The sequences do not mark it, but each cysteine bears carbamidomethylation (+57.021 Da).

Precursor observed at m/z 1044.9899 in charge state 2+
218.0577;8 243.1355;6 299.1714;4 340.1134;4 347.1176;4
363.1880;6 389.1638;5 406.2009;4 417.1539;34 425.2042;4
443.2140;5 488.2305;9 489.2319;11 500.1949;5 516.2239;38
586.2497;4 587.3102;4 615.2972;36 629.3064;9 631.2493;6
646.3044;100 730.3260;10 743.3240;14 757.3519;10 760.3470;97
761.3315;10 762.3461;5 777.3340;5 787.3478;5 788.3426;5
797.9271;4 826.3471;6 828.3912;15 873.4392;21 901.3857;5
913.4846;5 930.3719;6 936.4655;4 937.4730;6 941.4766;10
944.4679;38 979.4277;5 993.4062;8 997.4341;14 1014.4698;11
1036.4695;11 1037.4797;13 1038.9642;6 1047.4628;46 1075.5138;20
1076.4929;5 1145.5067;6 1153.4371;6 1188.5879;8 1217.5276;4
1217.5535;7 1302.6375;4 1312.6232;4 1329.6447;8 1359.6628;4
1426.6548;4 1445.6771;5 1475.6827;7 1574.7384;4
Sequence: GCQAVVDGNIMAINPGEESK
Reliability: 99%
Other possibilities: none
Calculated mass: 2087.9616 Da
Matched intensity: 68%
Assignments:
b2: 218.0577
int. QAV: 299.1714
y3: 363.1880
a4: 389.1638
b4: 417.1539
a5: 488.2305
b5: 516.2239
b6: 615.2972
y6: 646.3044
b7: 730.3260
y7-17: 743.3240
y7: 760.3470
b8: 787.3478
y16-17^2+: 828.3912
y8: 873.4392
b9: 901.3857
y18^2+: 936.4655
y9: 944.4679
b10-17: 997.4341
b10: 1014.4698
p-17^2+: 1036.4695
y10: 1075.5138
b11: 1145.5067
y11: 1188.5879
y12: 1302.6375
b13-17: 1312.6232
b13: 1329.6447
y13: 1359.6628
b14-17: 1426.6548

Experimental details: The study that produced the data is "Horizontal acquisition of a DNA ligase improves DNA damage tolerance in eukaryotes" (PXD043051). The material is from Adineta vaga. Recorded for this sample: material: whole animal soluble protein extract. Cleavage enzyme: trypsin. Instrument for these spectra: timsTOF Pro.